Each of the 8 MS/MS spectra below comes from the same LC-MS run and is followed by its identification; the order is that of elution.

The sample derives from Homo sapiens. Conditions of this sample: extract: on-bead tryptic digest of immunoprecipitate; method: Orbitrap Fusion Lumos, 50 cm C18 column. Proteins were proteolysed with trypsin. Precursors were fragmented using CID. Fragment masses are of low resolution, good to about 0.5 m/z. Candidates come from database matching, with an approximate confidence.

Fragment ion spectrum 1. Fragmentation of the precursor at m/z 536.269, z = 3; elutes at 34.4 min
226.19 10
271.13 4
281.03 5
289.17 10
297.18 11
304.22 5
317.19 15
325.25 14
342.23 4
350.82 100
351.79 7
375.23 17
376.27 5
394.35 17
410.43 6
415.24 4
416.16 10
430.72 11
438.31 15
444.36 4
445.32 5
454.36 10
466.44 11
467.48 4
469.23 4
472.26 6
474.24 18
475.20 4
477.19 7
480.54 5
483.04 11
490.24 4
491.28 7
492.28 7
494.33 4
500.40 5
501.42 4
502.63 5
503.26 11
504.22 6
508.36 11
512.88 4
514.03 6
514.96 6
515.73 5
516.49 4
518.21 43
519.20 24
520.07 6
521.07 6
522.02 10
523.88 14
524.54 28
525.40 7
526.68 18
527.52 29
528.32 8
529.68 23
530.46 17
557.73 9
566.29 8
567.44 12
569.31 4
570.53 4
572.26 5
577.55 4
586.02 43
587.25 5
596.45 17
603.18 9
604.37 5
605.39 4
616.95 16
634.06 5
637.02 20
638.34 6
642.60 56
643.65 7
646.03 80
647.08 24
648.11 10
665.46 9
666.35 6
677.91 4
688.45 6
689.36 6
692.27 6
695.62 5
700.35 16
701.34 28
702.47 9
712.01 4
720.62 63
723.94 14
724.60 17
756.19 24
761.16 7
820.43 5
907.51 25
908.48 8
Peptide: GCGVVKFESPEVAER
Conf.: probable
From protein: Heterogeneous nuclear ribonucleoprotein M (HNRNPM, P52272)
Assigned peaks: y_2 = 304.22; y_3 = 375.23; y_4 = 474.24; y_6 = 700.35; y_6(2+) = 350.82; y_7(2+) = 394.35; y_10(2+) = 596.45; y_11(2+) = 646.03; y_13(2+) = 723.94; b_4 = 317.19; b_5 = 416.16; b_8 = 820.43; b_9 = 907.51; b_9(2+) = 454.36; b_11(2+) = 567.44; b_12(2+) = 616.95; a_4 = 289.17; y_3 iso1 = 376.27; y_4 iso1 = 475.20; b_9 iso1 = 908.48

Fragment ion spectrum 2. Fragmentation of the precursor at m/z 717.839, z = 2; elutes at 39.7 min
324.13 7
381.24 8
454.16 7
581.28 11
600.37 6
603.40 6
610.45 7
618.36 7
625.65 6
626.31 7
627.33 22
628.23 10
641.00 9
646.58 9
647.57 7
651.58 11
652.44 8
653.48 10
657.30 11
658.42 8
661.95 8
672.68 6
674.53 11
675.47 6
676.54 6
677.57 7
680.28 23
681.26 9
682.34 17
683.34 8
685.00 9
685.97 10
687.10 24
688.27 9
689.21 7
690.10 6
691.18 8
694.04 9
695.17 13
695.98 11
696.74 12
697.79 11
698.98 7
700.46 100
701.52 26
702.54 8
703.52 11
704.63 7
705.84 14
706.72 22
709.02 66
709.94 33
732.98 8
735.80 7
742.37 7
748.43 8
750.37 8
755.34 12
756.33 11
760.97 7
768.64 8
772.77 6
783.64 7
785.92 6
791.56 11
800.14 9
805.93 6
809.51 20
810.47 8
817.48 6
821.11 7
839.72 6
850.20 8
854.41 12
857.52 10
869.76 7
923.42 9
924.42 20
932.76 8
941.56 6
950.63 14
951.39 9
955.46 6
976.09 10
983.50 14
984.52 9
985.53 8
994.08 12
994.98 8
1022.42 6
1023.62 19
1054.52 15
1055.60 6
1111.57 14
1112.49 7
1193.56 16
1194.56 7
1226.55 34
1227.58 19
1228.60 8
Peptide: AHDGAEVCSAIFSK
Conf.: probable
From protein: Cleavage stimulation factor subunit 1 (CSTF1, Q05048)
Assigned peaks: y_7 = 755.34; y_8 = 854.41; y_9 = 983.50; y_10 = 1054.52; y_11 = 1111.57; y_12 = 1226.55; y_13(2+) = 682.34; b_3 = 324.13; b_6 = 581.28; b_7 = 680.28; b_10-H2O = 923.42; parent-H2O(2+) = 709.02; b_7 iso1 = 681.26; y_9 iso1 = 984.52; y_10 iso1 = 1055.60; y_11 iso1 = 1112.49; y_12 iso1 = 1227.58

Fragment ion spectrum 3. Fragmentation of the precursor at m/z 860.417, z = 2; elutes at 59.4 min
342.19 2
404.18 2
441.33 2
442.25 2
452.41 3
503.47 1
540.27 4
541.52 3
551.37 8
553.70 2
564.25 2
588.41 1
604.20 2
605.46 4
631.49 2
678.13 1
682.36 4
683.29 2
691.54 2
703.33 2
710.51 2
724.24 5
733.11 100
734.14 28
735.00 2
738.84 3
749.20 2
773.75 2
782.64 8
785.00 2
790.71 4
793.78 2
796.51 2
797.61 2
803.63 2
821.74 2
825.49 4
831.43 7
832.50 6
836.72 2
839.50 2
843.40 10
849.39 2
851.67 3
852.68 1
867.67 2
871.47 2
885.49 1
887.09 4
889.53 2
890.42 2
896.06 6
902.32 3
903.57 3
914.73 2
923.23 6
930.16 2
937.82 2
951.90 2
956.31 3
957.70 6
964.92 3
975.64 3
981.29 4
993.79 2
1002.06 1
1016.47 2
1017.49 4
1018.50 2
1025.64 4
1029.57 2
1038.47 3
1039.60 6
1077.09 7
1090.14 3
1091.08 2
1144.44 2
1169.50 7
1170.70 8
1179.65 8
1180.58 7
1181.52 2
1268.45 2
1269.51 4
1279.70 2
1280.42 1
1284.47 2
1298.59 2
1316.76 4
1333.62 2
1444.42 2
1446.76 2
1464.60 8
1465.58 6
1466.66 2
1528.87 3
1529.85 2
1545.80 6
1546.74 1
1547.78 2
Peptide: GVVPVVMDCESTVQEK
Conf.: probable
From protein: Condensin-2 complex subunit D3 (NCAPD3, P42695)
Assigned peaks: y_3 = 404.18; y_9 = 1038.47; y_10 = 1169.50; y_11 = 1268.45; y_13 = 1464.60; y_13(2+) = 733.11; b_5 = 452.41; b_6 = 551.37; b_7 = 682.36; b_13 = 1316.76; b_13-H2O = 1298.59; b_7 iso1 = 683.29; y_13 iso1 = 1465.58

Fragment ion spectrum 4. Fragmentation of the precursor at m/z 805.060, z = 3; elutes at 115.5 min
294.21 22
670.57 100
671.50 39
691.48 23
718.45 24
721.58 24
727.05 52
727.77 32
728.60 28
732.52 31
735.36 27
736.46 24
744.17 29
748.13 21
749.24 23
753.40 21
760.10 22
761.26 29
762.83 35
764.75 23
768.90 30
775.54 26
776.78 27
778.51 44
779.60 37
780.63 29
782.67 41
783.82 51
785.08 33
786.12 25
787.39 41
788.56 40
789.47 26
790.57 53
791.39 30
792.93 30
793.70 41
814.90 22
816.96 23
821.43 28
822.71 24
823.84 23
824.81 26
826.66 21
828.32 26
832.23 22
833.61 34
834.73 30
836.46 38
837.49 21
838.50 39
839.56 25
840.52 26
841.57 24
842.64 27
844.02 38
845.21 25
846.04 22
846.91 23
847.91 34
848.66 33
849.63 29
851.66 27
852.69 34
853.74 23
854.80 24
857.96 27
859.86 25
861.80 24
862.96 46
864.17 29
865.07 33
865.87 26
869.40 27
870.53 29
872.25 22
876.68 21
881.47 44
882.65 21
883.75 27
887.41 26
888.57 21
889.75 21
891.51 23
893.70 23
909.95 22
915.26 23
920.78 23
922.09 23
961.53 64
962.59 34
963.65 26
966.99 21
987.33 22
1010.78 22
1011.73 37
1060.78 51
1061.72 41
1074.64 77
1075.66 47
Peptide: VADGMVFGALLPCEECSGQLVFK
Conf.: probable
From protein: Poly [ADP-ribose] polymerase 1 (PARP1, P09874)
Assigned peaks: y_2 = 294.21; y_6 = 691.48; y_7 = 778.51; y_8 = 881.47; y_12(2+) = 670.57; y_13(2+) = 727.05; y_14(2+) = 783.82; y_16(2+) = 847.91; b_10 = 961.53; b_11 = 1074.64; b_21(2+) = 1060.78; y_8 iso1 = 882.65; b_10 iso1 = 962.59; b_11 iso1 = 1075.66

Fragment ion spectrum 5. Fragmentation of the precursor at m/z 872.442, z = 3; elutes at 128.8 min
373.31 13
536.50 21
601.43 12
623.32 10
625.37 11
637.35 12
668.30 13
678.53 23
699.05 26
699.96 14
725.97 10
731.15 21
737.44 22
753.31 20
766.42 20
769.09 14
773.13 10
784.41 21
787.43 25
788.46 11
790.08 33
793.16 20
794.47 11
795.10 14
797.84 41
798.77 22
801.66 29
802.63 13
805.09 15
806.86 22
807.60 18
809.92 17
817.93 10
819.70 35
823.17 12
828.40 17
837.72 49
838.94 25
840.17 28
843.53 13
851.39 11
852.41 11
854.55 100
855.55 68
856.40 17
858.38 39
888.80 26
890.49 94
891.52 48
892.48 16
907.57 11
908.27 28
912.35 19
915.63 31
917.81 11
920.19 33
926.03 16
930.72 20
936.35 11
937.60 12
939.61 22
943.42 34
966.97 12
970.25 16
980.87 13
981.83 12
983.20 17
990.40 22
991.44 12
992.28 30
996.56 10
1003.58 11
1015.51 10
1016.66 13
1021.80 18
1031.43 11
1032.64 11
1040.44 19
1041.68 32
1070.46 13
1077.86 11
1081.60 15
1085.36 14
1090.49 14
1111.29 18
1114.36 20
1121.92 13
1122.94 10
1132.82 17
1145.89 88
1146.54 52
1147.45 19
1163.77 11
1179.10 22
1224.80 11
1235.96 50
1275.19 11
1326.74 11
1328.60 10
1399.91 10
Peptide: AFAFVTFADDQIAQSLCGEDLIIK
Conf.: probable
From protein: TAR DNA-binding protein 43 (TARDBP, Q13148)
Assigned peaks: y_3 = 373.31; y_5 = 601.43; y_7 = 787.43; y_8 = 890.49; y_9 = 1003.58; y_21(2+) = 1163.77; b_6 = 637.35; b_7 = 784.41; b_12 = 1326.74; b_15(2+) = 806.86; b_18(2+) = 943.42; b_15-H2O(2+) = 797.84; b_16-H2O(2+) = 854.55; y_10 or y_20(2+) = 1090.49; y_7 iso1 = 788.46; y_8 iso1 = 891.52

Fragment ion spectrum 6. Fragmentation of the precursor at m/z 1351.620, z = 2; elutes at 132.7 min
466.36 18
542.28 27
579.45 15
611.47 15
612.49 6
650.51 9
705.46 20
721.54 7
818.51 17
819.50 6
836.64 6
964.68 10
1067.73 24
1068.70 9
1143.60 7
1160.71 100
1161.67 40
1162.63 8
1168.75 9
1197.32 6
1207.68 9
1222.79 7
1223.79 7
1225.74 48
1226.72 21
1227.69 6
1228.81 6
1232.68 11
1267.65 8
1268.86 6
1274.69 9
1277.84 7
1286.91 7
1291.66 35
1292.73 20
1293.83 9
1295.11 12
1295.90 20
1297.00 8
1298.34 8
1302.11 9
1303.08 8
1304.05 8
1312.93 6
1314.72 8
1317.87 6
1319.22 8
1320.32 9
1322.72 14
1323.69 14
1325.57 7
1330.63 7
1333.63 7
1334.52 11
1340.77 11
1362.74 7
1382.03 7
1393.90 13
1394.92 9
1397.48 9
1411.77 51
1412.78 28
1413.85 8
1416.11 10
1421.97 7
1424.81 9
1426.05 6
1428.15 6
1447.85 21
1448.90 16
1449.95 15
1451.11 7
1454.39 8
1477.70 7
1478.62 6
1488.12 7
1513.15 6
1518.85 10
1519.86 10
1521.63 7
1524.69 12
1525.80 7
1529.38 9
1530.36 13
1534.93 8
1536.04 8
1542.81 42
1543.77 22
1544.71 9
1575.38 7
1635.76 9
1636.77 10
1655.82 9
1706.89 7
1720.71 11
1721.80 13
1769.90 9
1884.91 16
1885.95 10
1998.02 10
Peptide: [+42.0106]-AGWNAYIDNLMADGTCQDAAIVGYK
Conf.: probable
From protein: Profilin-1 (PFN1, P07737)
Assigned peaks: y_4 = 466.36; y_5 = 579.45; y_6 = 650.51; y_7 = 721.54; y_8 = 836.64; y_9 = 964.68; y_10 = 1067.73; y_11 = 1168.75; y_12 = 1225.74; y_13 = 1340.77; y_14 = 1411.77; y_15 = 1542.81; y_16 = 1655.82; y_17 = 1769.90; y_18 = 1884.91; y_19 = 1998.02; y_24(2+) = 1295.11; b_5 = 542.28; b_6 = 705.46; b_7 = 818.51; b_10 = 1160.71; b_11 = 1291.66; b_12 = 1362.74; b_13 = 1477.70; b_14 = 1534.93; b_15 = 1635.76; y_12-H2O = 1207.68; y_13-H2O = 1322.72; b_10-NH3 = 1143.60; b_11-NH3 = 1274.69; b_16-NH3 = 1721.80; y_10 iso1 = 1068.70; b_10 iso1 = 1161.67; y_12 iso1 = 1226.72; b_11 iso1 = 1292.73; y_14 iso1 = 1412.78; b_13 iso1 = 1478.62; b_14 iso1 = 1536.04; y_15 iso1 = 1543.77; b_15 iso1 = 1636.77; y_18 iso1 = 1885.95

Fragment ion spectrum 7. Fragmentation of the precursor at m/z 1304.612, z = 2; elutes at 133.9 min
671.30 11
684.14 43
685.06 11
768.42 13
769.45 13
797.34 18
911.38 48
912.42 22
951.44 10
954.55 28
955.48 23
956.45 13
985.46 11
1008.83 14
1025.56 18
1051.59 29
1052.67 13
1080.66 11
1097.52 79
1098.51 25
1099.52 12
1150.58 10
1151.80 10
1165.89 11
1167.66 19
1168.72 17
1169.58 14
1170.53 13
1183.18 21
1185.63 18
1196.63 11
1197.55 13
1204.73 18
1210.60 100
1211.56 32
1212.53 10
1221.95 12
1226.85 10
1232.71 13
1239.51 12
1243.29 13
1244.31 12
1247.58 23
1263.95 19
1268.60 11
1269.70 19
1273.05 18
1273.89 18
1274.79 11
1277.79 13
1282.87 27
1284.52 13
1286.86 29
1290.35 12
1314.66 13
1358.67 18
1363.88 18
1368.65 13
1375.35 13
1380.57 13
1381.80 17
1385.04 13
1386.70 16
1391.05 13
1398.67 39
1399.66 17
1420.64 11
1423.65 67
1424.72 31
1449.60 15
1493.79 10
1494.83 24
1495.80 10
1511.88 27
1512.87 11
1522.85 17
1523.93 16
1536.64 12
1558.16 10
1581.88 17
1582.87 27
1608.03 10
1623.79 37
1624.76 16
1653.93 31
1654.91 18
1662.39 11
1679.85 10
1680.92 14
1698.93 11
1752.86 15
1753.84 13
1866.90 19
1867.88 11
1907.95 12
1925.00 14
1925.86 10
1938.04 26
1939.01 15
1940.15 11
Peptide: NSIENIANETVNVLWNICECSSR
Conf.: probable
From protein: HEAT repeat-containing protein 3 (HEATR3, Q7Z4Q2)
Assigned peaks: y_6 = 684.14; y_7 = 797.34; y_8 = 911.38; y_9 = 1097.52; y_10 = 1210.60; y_12 = 1423.65; y_13 = 1522.85; y_14 = 1623.79; y_15 = 1752.86; y_16 = 1866.90; y_17 = 1938.04; y_22(2+) = 1247.58; b_6 = 671.30; b_9 = 985.46; b_11 = 1185.63; b_13 = 1398.67; b_14 = 1511.88; b_17 = 1925.00; b_11-H2O = 1167.66; b_14-H2O = 1493.79; b_15-H2O = 1679.85; b_17-NH3 = 1907.95; y_6 iso1 = 685.06; y_8 iso1 = 912.42; y_9 iso1 = 1098.51; b_11-H2O iso1 = 1168.72; y_10 iso1 = 1211.56; b_13 iso1 = 1399.66; y_12 iso1 = 1424.72; b_14 iso1 = 1512.87; y_13 iso1 = 1523.93; y_14 iso1 = 1624.76; y_15 iso1 = 1753.84; y_16 iso1 = 1867.88; b_17 iso1 = 1925.86; y_17 iso1 = 1939.01

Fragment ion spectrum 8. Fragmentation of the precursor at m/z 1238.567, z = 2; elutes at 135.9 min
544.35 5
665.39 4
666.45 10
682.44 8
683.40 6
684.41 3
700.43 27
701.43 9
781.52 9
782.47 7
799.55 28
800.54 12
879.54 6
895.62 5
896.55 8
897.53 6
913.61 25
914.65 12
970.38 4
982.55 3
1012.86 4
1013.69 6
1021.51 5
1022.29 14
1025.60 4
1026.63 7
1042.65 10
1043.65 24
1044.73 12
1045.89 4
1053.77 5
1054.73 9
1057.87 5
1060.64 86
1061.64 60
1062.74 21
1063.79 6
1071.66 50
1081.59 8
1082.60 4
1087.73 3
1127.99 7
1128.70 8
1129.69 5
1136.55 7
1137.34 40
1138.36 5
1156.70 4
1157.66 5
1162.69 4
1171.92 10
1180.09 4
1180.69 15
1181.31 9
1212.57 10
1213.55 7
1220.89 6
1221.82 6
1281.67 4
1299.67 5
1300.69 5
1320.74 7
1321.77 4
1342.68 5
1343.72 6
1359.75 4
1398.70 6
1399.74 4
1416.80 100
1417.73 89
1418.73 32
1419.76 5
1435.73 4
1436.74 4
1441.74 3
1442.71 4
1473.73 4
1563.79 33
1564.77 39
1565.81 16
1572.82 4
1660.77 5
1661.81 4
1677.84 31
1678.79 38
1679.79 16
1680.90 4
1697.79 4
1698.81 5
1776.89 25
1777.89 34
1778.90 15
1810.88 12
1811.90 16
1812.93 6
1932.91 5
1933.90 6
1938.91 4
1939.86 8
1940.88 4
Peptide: DTAQQGVVNFPYDDFIQCVMSV
Conf.: probable
From protein: Sorcin (SRI, P30626)
Assigned peaks: y_6 = 666.45; y_10 = 1156.70; y_12 = 1416.80; y_13 = 1563.79; y_14 = 1677.84; y_15 = 1776.89; y_17 = 1932.91; b_5 = 544.35; b_7 = 700.43; b_8 = 799.55; b_9 = 913.61; b_10 = 1060.64; b_11 = 1157.66; b_12 = 1320.74; b_13 = 1435.73; b_15 = 1697.79; b_16 = 1810.88; b_17 = 1938.91; y_12-H2O = 1398.70; y_14-NH3 = 1660.77; b_7-H2O = 682.44; b_8-H2O = 781.52; b_9-H2O = 895.62; b_9-NH3 = 896.55; b_10-H2O = 1042.65; b_10-NH3 = 1043.65; b_7 iso1 = 701.43; b_8 iso1 = 800.54; b_9-NH3 iso1 = 897.53; b_9 iso1 = 914.65; b_10-NH3 iso1 = 1044.73; b_10 iso1 = 1061.64; b_12 iso1 = 1321.77; y_12 iso1 = 1417.73; y_13 iso1 = 1564.77; y_14-NH3 iso1 = 1661.81; y_14 iso1 = 1678.79; b_15 iso1 = 1698.81; y_15 iso1 = 1777.89; b_16 iso1 = 1811.90; y_17 iso1 = 1933.90